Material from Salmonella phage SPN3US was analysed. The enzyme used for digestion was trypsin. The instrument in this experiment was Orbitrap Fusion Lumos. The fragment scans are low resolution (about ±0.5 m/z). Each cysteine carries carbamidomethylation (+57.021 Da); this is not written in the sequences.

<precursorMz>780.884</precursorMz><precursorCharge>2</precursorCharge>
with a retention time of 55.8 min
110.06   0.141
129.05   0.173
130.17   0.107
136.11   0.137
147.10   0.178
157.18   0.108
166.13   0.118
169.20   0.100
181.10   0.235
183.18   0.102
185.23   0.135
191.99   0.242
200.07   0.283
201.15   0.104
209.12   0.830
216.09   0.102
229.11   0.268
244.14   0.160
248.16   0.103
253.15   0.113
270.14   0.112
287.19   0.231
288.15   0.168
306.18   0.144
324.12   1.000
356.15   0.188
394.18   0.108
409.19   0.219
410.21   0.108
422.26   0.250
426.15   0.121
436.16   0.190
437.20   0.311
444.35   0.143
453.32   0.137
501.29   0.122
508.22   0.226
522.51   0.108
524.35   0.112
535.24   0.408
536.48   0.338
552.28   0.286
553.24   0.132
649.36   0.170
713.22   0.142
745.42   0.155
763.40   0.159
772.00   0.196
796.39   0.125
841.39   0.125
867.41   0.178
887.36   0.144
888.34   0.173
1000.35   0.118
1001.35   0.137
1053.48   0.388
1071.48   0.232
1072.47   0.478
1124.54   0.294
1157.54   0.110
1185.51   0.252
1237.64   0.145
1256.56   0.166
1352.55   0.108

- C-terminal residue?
  K (lysine).

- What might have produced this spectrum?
  AHDIAGEAFNLSSTK 99%

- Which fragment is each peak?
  {"324.12": "b3", "209.12": "b2", "535.24": "y5", "1053.48": "y10", "437.20": "b4", "1124.54": "y11", "422.26": "y4", "181.10": "a2", "508.22": "b5", "409.19": "a4", "772.00": "parent-H2O^2", "867.41": "y8", "147.10": "y1", "129.05": "y1-H2O", "649.36": "y6", "745.42": "y14^2", "1237.64": "y12", "306.18": "b3-H2O", "110.06": "Imm-H", "796.39": "y7", "1352.55": "y13", "248.16": "y2"}

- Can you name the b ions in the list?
  b2, b3, b4 and b5.